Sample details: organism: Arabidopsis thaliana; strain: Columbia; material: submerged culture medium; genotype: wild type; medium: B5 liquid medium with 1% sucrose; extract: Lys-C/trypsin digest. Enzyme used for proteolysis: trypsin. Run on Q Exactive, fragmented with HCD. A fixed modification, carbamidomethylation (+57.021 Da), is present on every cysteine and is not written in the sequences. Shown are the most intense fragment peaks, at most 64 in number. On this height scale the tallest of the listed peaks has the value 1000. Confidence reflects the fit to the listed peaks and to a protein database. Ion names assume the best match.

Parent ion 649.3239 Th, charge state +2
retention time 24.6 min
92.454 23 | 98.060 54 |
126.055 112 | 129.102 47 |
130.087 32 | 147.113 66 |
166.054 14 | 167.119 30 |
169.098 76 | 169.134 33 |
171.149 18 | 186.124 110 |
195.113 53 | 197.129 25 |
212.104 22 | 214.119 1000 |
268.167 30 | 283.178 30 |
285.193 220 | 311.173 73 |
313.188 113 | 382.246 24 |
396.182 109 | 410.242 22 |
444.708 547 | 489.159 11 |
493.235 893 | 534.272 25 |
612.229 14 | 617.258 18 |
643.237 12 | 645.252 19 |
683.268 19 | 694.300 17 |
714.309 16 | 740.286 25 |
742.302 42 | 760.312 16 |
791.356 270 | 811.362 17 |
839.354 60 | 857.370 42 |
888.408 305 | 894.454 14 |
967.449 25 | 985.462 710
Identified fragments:
147.113 y1 +K
534.272 y5
694.300 y6 +C
791.356 y7 +P
396.182 y7++
888.408 y8 +P
444.708 y8++
985.462 y9 +P
493.235 y9++
214.119 b3 +GGV
313.188 b4 +V
410.242 b5 +P
129.102 y1-H2O
130.087 y1-NH3
285.193 y3-H2O
186.124 a3
382.246 a5
167.119 int(PP-CO)
169.134 int(VP-CO)
195.113 int(PP)
197.129 int(VP)
489.159 int(PCCA)
612.229 int(PPPCC)
643.237 int(PPCCAG)
645.252 int(PCCAGV)
683.268 int(PPPCCA)
Candidate: GGVVPPPCCAGVK [99%]
PTMs: only the fixed ones | Calculated mass: 1296.6319 Da | Intensity explained: 87% | Bond coverage: 7 of 12 | Order taken from the database: G1-V3, C9-V12